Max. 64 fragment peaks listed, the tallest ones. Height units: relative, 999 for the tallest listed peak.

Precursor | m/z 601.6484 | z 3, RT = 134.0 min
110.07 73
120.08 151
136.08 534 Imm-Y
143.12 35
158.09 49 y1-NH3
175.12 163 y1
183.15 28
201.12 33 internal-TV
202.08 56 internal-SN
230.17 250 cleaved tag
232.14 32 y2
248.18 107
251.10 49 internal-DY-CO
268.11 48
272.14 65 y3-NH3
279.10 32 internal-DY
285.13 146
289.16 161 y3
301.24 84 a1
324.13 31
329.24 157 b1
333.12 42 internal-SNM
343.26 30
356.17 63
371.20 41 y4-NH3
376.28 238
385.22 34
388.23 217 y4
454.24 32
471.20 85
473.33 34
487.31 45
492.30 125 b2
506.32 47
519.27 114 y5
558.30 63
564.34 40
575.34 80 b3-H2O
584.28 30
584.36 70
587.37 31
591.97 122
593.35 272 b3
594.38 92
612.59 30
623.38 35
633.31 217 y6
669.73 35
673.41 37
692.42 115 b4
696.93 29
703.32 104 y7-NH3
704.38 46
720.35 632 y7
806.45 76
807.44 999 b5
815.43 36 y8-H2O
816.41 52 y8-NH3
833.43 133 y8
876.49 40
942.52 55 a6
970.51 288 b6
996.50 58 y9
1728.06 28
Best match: [TMT6plex]-VYTVDYLSNMVGGR 0.99
Modifications: a TMT 6/10/11-plex tag on the N-terminus; Formula: C77[13C]4H128N19[15N]O24S; Share of listed intensity explained: 72%; Bond coverage: 13 of 13; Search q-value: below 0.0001; Protein's organism: Felis catus; Measured neutral mass: 1801.923 Da; Order not shown by the fragments: none

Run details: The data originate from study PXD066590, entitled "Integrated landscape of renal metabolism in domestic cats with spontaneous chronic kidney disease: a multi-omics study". Sample origin: Felis catus. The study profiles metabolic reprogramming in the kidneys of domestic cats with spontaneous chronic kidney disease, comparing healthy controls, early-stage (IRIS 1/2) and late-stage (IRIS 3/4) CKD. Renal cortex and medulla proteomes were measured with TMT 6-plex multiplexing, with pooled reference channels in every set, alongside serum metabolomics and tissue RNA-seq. Sample conditions: material: kidney medulla. Proteins were cut into peptides with trypsin. Spectra from Orbitrap Fusion Lumos.